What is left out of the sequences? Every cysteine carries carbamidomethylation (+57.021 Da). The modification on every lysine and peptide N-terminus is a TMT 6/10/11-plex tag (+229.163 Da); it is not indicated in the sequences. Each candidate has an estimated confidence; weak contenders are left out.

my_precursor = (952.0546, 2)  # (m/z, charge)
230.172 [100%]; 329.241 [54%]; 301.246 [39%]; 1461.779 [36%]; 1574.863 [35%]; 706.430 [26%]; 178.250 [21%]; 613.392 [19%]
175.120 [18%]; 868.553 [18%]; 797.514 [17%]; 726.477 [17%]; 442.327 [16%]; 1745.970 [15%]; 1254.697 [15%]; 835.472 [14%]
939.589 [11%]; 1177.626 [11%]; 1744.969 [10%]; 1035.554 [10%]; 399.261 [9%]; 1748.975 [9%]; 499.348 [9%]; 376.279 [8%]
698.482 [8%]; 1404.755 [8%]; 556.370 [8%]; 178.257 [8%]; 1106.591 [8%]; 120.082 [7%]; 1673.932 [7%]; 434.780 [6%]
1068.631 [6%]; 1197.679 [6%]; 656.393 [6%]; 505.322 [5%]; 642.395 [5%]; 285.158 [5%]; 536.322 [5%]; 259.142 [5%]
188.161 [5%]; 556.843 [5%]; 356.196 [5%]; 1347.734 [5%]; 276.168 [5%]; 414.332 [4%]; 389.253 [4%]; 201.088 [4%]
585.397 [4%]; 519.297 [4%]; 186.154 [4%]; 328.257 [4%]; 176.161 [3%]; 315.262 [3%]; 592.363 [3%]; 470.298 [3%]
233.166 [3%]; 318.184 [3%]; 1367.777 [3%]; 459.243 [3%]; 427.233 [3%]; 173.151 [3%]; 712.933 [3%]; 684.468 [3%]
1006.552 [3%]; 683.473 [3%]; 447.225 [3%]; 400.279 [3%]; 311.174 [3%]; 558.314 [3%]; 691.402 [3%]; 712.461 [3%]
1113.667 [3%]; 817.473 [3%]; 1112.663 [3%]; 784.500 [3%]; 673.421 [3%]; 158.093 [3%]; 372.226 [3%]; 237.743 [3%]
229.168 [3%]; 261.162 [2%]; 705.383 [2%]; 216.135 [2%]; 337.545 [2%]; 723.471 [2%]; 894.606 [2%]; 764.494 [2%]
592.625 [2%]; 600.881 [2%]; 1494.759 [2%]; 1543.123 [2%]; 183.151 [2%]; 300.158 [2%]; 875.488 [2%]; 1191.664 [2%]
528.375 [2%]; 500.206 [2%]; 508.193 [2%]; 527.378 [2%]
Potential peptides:
  VIGGGLAAAEEGIFLTR, 99%
Modifications: only the fixed ones; Elemental formula: C83[13C]4H144N21[15N]O25; Calculated mass: 1902.0778 Da; Share of listed intensity explained: 71%; Bonds covered: 16 of 16; Cleavage: one end was not made by the enzyme; Order not shown by the fragments: none
Peaks accounted for:
- 230.172: cleaved tag
- 329.241: b1
- 301.246: a1
- 1461.779: y15
- 1574.863: y16
- 706.430: y6
- 613.392: b5
- 175.120: y1
- 868.553: b8
- 797.514: b7
- 726.477: b6
- 442.327: b2
- 1254.697: b12
- 835.472: y7
- 939.589: b9
- 1177.626: y11
- 1035.554: y9
- 499.348: b3
- 698.482: a6
- 1404.755: y14
- 556.370: b4
- 1106.591: y10
- 120.082: imm(F)
- 1068.631: b10
- 1197.679: b11
- 285.158: int(IGGG)
- 536.322: y4
- 259.142: y2-NH3
- 1347.734: y13
- 276.168: y2
- 414.332: a2
- 389.253: y3
- 201.088: int(AE)
- 585.397: a5
- 519.297: y4-NH3
- 233.166: int(IF-CO)
- 318.184: int(GIF)
- 1367.777: b13
- 447.225: int(EGIF)
- 158.093: y1-NH3
- 372.226: y3-NH3
- 261.162: int(IF)
- 300.158: int(EGI)
- 528.375: a4

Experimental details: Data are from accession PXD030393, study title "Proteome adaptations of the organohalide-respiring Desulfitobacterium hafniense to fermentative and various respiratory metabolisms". Sample: Desulfitobacterium hafniense DCB-2. Sample conditions: strain: DCB-2; material: cells; extract: OFF-Gel peptide fraction; fraction: 02. Enzymatic digestion was performed using trypsin. The instrument in this experiment was Orbitrap Fusion Lumos; ions were fragmented by HCD.